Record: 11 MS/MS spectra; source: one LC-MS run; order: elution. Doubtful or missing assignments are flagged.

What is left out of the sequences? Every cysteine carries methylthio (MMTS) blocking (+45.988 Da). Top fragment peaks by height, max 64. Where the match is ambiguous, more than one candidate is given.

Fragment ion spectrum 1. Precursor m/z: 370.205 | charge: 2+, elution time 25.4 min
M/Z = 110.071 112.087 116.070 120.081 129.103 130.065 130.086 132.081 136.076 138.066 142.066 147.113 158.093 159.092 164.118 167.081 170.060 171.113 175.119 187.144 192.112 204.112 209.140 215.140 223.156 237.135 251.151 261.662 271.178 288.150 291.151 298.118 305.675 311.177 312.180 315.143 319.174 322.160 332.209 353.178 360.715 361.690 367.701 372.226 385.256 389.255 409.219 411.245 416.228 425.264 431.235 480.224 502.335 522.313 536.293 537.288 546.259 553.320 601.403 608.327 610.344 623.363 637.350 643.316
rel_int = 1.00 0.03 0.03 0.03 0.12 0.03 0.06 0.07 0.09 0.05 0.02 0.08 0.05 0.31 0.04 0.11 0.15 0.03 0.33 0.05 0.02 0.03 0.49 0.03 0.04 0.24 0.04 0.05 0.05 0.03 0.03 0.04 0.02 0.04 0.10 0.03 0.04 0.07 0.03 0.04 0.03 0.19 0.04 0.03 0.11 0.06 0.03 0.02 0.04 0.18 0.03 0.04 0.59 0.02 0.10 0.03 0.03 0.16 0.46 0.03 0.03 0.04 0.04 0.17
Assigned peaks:
- y1 +K, 147.113
- b2 +HV, 237.135
- b5 +GDA, 480.224
- y1-18, 129.103
- y1-17, 130.086
- b6-18(2+), 288.150
- a2, 209.140
- precursor-17(2+), 361.690
- immonium H, 110.071
Peptide: HVGDALK
Posterior probability: 65%
Other contenders: anything else, 35%

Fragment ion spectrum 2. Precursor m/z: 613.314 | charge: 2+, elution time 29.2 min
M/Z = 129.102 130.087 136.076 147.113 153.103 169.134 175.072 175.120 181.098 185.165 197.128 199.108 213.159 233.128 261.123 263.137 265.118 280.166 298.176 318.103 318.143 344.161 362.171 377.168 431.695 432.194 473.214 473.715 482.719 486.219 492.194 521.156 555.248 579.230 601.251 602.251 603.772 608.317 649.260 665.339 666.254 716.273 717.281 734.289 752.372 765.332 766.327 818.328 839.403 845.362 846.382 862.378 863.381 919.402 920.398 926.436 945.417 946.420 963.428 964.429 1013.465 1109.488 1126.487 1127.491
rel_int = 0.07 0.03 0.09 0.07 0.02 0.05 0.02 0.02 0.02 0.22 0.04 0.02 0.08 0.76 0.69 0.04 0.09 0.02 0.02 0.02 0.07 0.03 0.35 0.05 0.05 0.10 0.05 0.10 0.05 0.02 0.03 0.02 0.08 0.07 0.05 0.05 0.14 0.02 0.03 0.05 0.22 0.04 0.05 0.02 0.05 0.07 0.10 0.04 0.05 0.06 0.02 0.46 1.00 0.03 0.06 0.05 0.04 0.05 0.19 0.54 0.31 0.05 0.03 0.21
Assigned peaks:
- y1 +R, 175.120
- y6, 608.317
- y7 +G, 665.339
- y8 +S, 752.372
- y9 +S, 839.403
- y10 +S, 926.436
- y11 +S, 1013.465
- b2 +IV, 213.159
- a2, 185.165
- immonium Y, 136.076
Peptide: IVSSSSGGYVGGR
Posterior probability: 90%
Modified residues: none
Calculated mass: 1224.6099 Da
Intensity explained: 12%
Bonds covered: 7 of 12

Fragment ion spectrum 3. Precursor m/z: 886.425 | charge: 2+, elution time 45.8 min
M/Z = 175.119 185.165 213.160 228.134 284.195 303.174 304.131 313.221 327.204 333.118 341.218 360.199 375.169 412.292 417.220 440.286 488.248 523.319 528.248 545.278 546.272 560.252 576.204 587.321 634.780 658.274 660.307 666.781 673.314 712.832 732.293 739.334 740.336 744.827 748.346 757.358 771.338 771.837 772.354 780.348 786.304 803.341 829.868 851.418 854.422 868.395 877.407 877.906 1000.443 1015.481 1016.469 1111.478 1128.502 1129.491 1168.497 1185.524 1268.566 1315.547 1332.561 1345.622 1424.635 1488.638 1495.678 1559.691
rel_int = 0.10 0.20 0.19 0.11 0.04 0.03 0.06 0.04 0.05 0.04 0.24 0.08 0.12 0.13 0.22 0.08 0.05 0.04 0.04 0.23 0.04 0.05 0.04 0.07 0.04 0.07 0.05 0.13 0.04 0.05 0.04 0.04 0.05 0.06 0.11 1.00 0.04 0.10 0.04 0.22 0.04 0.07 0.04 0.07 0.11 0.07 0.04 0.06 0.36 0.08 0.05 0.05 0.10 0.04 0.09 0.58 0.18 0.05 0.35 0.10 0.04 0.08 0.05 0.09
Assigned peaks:
- y1 +R, 175.119
- y2 +Q, 303.174
- y3 +G, 360.199
- y4 +G, 417.220
- y5 +Q, 545.278
- y6 +D, 660.307
- y7 +P, 757.358
- y9 +NE, 1000.443
- y10 +Q, 1128.502
- y11 +G, 1185.524
- y12 +M(ox), 1332.561
- y12(2+), 666.781
- y14 +GV, 1488.638
- y14(2+), 744.827
- y15 +A, 1559.691
- y15(2+), 780.348
- b2 +LV, 213.160
- b3 +A, 284.195
- b4 +G, 341.218
- b5 +V, 440.286
- b6 +M(ox), 587.321
- b10, 1015.481
- y5-17, 528.248
- y7-17, 740.336
- y8-18, 868.395
- y10-17, 1111.478
- y11-17, 1168.497
- y12-64, 1268.566
- y12-64(2+), 634.780
- y12-17(2+), 658.274
- y14-64(2+), 712.832
- y15-64, 1495.678
- y15-64(2+), 748.346
- y15-18(2+), 771.338
- y15-17(2+), 771.837
- b6-64, 523.319
- a2, 185.165
- a4, 313.221
- a5, 412.292
- precursor-64(2+), 854.422
- precursor-17(2+), 877.906
- internal VAG, 228.134
- internal GVM(ox), 304.131
- internal VAGV, 327.204
- internal AGVM(ox), 375.169
Peptide: LVAGVM(ox)GQNEPDQGGQR
Posterior probability: 99%
Modified residues: oxidation on M6
Calculated mass: 1770.8319 Da
Intensity explained: 87%
Bonds covered: 14 of 16

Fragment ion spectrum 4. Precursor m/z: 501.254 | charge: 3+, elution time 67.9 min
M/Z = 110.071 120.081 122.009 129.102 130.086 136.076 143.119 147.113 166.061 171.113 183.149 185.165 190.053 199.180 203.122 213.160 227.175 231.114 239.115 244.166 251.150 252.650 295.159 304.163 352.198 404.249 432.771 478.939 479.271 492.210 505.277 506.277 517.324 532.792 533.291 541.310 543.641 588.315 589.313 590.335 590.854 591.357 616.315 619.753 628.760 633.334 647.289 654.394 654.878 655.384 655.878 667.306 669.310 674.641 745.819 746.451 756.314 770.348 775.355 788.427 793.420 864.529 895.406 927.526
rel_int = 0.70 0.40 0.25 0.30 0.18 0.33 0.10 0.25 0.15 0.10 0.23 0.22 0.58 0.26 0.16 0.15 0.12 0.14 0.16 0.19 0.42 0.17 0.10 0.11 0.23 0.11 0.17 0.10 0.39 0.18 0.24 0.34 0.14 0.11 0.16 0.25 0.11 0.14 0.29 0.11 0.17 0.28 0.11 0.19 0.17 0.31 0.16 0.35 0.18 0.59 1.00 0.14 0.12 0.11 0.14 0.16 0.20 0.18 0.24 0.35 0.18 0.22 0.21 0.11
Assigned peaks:
- y1 +K, 147.113
- y2 +P, 244.166
- y4 +FN, 505.277
- y5 +Q, 633.334
- y7 +CL, 895.406
- b2 +HT, 239.115
- b5 +GPI, 506.277
- b6(2+) +T, 304.163
- b7 +C, 756.314
- y1-18, 129.102
- y1-17, 130.086
- y5-17, 616.315
- b6-18, 589.313
- b6-18(2+), 295.159
- b12-18(2+), 669.310
- immonium H, 110.071
- immonium F, 120.081
Peptide: HTGPITCLQFNPK
Posterior probability: 90%
Modified residues: only the fixed ones
Calculated mass: 1500.7217 Da
Intensity explained: 29%
Bonds covered: 8 of 12

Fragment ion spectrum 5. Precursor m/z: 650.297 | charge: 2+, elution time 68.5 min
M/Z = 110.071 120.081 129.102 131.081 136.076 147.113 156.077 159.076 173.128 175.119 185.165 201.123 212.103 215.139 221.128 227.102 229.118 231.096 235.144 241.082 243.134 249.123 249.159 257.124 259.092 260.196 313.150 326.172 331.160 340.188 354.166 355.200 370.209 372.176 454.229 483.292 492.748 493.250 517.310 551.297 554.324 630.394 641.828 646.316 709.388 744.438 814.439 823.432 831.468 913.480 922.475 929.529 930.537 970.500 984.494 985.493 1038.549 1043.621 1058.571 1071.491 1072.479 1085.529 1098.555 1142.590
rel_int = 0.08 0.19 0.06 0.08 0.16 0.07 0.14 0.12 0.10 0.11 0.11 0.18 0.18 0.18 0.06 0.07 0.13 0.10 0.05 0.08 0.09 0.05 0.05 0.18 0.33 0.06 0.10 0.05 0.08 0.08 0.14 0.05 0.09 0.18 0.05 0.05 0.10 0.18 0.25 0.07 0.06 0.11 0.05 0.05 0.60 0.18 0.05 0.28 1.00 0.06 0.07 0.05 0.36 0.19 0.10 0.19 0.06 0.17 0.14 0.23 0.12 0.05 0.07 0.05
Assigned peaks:
- y1 +R, 175.119
- y4 +FTQ, 551.297
- y8, 922.475
- y9 +C, 1071.491
- b2 +VE, 229.118
- a2, 201.123
- immonium F, 120.081
Peptide: VECSGNLFTQR
Posterior probability: 90%
Modified residues: only the fixed ones
Calculated mass: 1298.5747 Da
Intensity explained: 11%
Bonds covered: 4 of 10

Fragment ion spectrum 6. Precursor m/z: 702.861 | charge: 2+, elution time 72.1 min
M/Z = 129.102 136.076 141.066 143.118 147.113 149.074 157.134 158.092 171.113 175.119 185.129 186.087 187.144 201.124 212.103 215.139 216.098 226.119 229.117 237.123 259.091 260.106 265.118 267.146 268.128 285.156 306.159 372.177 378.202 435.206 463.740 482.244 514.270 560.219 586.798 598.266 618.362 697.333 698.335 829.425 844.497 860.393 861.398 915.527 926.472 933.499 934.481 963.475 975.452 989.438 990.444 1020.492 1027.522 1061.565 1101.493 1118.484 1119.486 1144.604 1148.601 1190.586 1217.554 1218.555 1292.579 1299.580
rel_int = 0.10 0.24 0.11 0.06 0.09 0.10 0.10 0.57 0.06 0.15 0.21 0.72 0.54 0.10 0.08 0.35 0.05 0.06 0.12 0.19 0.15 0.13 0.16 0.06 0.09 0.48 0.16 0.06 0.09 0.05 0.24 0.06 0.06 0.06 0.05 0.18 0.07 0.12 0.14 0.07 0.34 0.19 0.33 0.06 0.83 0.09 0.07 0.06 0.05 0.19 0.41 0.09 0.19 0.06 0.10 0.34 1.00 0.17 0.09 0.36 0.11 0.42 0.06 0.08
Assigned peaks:
- y1 +R, 175.119
- y7, 829.425
- y8 +P, 926.472
- y8(2+), 463.740
- y9 +T, 1027.522
- y10 +Y, 1190.586
- b2 +TI, 215.139
- b3 +Y, 378.202
- y1-17, 158.092
- a2, 187.144
- immonium Y, 136.076
Peptide: TIYTPGSTVFYR
Posterior probability: 90%
Modified residues: none
Calculated mass: 1403.7085 Da
Intensity explained: 30%
Bonds covered: 5 of 11
Probable co-eluting peptide: NAVEEYVYEMR/2 at m/z 701.82, with b2 186.087, b3 285.156, y2 306.159, y4 598.266, y5 697.333, y6 860.393, y7 989.438, y8 1118.484, y9 1217.554

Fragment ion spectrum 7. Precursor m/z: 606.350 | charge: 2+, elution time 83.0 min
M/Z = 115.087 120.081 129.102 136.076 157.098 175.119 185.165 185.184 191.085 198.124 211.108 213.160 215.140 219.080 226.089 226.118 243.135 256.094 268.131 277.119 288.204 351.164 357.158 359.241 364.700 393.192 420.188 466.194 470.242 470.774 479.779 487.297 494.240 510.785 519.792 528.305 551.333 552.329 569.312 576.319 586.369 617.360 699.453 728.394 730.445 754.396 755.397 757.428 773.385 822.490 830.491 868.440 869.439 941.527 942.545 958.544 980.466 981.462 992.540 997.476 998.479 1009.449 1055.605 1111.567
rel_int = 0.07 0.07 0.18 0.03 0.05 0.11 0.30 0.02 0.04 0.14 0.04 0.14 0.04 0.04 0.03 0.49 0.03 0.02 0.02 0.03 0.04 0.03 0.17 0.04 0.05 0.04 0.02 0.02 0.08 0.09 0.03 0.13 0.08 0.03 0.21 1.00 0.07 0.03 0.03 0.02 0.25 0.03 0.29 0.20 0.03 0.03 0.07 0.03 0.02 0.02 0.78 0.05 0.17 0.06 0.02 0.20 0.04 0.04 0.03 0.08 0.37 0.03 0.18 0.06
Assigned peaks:
- y1 +R, 175.119
- y2 +I, 288.204
- y3 +A, 359.241
- y4 +Q, 487.297
- y5 +V, 586.369
- y6 +I, 699.453
- y7 +M, 830.491
- y8 +Q, 958.544
- y8(2+), 479.779
- y9 +P, 1055.605
- y9(2+), 528.305
- b2 +GV, 157.098
- y8-17, 941.527
- y9-17(2+), 519.792
- a2, 129.102
- internal IV-28, 185.165
- internal PQ-28, 198.124
- internal IV, 213.160
- internal PQ, 226.118
- internal PQM, 357.158
- internal PQMI, 470.242
- internal PQMIV, 569.312
Peptide: GVPQMIVQAIR
Posterior probability: 99%
Modified residues: none
Calculated mass: 1210.6856 Da
Intensity explained: 68%
Bonds covered: 9 of 10

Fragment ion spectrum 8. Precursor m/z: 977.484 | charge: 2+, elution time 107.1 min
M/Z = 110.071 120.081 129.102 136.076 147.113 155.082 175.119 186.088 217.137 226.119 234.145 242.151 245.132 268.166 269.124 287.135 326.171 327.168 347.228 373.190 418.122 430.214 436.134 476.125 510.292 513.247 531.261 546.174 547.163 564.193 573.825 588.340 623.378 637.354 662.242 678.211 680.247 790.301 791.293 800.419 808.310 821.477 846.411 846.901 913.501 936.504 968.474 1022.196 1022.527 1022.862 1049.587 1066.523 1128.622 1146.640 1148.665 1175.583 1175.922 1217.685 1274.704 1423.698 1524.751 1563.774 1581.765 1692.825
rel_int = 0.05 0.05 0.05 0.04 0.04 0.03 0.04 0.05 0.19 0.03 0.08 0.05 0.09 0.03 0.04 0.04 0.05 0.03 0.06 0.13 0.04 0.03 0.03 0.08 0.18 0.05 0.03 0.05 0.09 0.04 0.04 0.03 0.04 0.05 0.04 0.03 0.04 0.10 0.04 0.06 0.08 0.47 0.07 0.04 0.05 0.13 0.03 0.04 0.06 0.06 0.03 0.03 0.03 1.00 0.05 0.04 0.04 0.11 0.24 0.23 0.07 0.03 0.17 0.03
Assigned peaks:
- y1 +K, 147.113
- y2 +S, 234.145
- y3 +L, 347.228
- y4 +Y, 510.292
- y5 +I, 623.378
- y7 +PT, 821.477
- y8 +D, 936.504
- y9 +I, 1049.587
- y10 +P, 1146.640
- y10(2+), 573.825
- y11 +A, 1217.685
- y12 +G, 1274.704
- y13 +C, 1423.698
- y14 +T, 1524.751
- y15 +G, 1581.765
- b2 +ML, 245.132
- b3 +Q, 373.190
- b4 +G, 430.214
- b5 +T, 531.261
- b8 +CGA, 808.310
- y1-18, 129.102
- y10-18, 1128.622
- y15-18, 1563.774
- y16-18(2+), 846.411
- y16-17(2+), 846.901
- b5-18, 513.247
- b6-18, 662.242
- b8-18, 790.301
- b8-17, 791.293
- a2, 217.137
- precursor-18(2+), 968.474
- internal QG, 186.088
- internal GAP, 226.119
- internal LQ, 242.151
- internal QGT-18, 269.124
- internal QGT, 287.135
- internal PID, 326.171
- internal QGTC, 436.134
- internal PTIYL, 588.340
- internal PIDPTI, 637.354
- immonium Y, 136.076
Peptide: MLQGTCGAPIDPTIYLSK
Posterior probability: 99%
Modified residues: only the fixed ones
Calculated mass: 1952.9410 Da
Intensity explained: 81%
Bonds covered: 15 of 17

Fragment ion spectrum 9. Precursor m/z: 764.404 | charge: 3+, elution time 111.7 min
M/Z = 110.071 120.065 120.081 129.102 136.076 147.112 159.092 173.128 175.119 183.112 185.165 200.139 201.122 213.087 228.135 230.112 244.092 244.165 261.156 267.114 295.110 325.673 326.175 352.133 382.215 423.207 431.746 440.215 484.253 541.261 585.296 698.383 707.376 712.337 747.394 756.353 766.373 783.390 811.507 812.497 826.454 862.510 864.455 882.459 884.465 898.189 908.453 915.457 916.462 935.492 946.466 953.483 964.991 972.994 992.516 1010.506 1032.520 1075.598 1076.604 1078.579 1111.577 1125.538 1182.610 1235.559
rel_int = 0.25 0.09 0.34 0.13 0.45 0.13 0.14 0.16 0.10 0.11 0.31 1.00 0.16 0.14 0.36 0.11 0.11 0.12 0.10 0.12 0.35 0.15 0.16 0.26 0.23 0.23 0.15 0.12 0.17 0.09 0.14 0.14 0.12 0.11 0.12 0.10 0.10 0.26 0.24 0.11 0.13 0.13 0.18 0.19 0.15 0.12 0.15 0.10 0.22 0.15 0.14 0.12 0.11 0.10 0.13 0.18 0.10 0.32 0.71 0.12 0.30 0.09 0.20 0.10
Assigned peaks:
- y1 +T, 120.065
- y4 +HVQ, 484.253
- y5 +T, 585.296
- y6 +L, 698.383
- y7 +Q, 826.454
- y10 +GDI, 1111.577
- y11 +A, 1182.610
- y19(2+), 1032.520
- b2 +NL, 228.135
- b4 +PD, 440.215
- b9, 1010.506
- b18(2+), 972.994
- y2-18, 230.112
- b8-17, 864.455
- b9-18, 992.516
- a2, 200.139
- internal AGD, 244.092
- internal PDINT, 541.261
- immonium H, 110.071
Peptide: NLPDINTLEVAGDIQLTHVQT
Posterior probability: 99%
Modified residues: none
Calculated mass: 2290.1805 Da
Intensity explained: 33%
Bonds covered: 11 of 20

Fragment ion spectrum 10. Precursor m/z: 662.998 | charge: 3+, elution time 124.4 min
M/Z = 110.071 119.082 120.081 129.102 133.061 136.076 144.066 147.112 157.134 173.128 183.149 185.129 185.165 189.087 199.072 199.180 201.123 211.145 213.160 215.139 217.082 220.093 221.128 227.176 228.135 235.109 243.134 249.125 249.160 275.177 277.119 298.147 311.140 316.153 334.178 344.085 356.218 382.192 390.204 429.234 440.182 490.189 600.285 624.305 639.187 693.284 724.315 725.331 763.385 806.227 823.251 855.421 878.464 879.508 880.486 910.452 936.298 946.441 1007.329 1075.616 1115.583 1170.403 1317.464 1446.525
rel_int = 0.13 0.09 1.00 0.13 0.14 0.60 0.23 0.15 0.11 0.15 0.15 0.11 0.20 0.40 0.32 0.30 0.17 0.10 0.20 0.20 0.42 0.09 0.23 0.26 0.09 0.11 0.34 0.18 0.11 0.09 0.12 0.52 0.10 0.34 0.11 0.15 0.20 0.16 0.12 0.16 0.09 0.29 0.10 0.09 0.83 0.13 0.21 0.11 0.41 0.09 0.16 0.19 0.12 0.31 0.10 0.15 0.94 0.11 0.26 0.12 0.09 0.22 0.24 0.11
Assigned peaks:
- y1 +K, 147.112
- y3(2+) +VV, 173.128
- y5(2+) +CT, 298.147
- y7 +PA, 763.385
- y7(2+), 382.192
- y8 +F, 910.452
- b6, 693.284
- y1-18, 129.102
- y4-17(2+), 215.139
- b2-17, 199.072
- immonium F, 120.081
- immonium Y, 136.076
Peptide: QSNAEYLASLFPACTVVK
Posterior probability: 90%
Modified residues: only the fixed ones
Calculated mass: 1985.9591 Da
Intensity explained: 27%
Bonds covered: 6 of 17

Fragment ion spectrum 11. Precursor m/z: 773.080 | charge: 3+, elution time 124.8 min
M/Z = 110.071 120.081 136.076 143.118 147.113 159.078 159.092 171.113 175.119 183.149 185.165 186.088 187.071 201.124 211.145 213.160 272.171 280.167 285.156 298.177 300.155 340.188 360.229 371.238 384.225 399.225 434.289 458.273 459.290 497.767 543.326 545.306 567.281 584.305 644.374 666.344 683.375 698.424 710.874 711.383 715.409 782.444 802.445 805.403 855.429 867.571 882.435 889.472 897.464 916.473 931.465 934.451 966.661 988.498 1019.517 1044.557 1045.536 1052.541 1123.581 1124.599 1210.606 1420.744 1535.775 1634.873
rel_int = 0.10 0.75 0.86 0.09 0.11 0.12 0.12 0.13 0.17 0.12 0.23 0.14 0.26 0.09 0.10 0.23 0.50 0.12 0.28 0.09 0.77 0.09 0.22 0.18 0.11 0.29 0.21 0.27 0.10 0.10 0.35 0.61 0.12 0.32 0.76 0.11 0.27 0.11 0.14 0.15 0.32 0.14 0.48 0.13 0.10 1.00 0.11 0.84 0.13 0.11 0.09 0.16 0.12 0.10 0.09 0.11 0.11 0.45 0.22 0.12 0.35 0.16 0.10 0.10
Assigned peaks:
- y1 +R, 175.119
- y2 +P, 272.171
- y3 +V, 371.238
- y4 +S, 458.273
- y5 +S, 545.306
- y6 +V, 644.374
- y7 +A, 715.409
- y8 +S, 802.445
- y9 +S, 889.472
- y10 +Y, 1052.541
- y11 +A, 1123.581
- y12 +S, 1210.606
- y14 +PL, 1420.744
- y14(2+), 710.874
- y15 +D, 1535.775
- b2 +DA, 187.071
- b3 +L, 300.155
- b4 +V, 399.225
- b6 +NA, 584.305
- b7 +V, 683.375
- b8 +V, 782.444
- b9 +D, 897.464
- b6-17, 567.281
- b7-17, 666.344
- a2, 159.078
- internal AV-28, 143.118
- internal AV, 171.113
- internal PL-28, 183.149
- internal LV-28, 185.165
- internal NA, 186.088
- internal LS, 201.124
- internal PL, 211.145
- internal LV, 213.160
- internal PLS-18, 280.167
- internal VNA, 285.156
- internal PLS, 298.177
- internal VNAV, 384.225
- immonium Y, 136.076
Peptide: DALVNAVVDPLSAYSSAVSSVPR
Posterior probability: 90%
Modified residues: none
Calculated mass: 2316.1961 Da
Intensity explained: 69%
Bonds covered: 19 of 22

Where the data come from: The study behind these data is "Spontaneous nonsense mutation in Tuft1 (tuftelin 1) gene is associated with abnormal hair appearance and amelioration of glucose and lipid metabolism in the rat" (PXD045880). Sample organism: Rattus norvegicus. The sample: strain: BXH6 recombinant inbred; material: liver; genotype: Tuft1 nonsense mutant. Digest: trypsin. Data were collected with HCD fragmentation on Orbitrap Exploris 480.